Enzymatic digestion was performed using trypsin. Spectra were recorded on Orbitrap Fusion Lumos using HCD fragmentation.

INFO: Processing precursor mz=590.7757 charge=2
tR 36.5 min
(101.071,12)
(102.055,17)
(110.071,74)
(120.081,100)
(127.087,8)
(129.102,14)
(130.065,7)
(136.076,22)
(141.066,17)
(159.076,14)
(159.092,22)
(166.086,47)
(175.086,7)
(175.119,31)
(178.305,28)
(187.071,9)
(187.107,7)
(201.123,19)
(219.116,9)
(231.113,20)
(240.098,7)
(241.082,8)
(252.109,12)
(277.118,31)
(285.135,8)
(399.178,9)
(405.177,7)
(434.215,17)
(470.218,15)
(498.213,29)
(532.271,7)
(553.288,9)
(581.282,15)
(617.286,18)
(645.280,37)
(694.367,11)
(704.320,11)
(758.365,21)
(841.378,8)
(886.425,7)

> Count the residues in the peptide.
Number of residues: 9.

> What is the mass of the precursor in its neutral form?
Computed: 1179.537 Da. Method: (m/z − 1.00728) × 2.

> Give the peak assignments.
  101.07 immonium Q
  102.06 immonium E
  110.07 immonium H
  120.08 immonium F
  166.09 y1
  219.12 a2
  252.11 internal NH
  277.12 y2-H2O
  285.14 internal HF
  399.18 internal NHF
  405.18 y3-H2O
  434.22 b4-CH4SO
  470.22 a4
  498.21 b4
  581.28 b5-CH4SO
  617.29 a5
  645.28 b5
  694.37 b6-CH4SO
  758.37 b6
  886.43 b7

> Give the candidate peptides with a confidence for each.
M(+15.99)VNHFLQEF
Confidence in the match: 0.98
Next best: none close

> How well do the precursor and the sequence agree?
The error is -1.2 ppm relative to the theoretical m/z of 590.7764.

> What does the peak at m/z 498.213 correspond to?
The ion b4 accounts for m/z 498.213: the first 4 residues (MVNH), charge 1+.

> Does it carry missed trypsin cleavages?
No, none.

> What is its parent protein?
Heat shock 70 kDa protein cognate 4 (O3P69_009666, A0AAW0SHK9), residues 276 to 284; number of other genes with the same peptide: 1.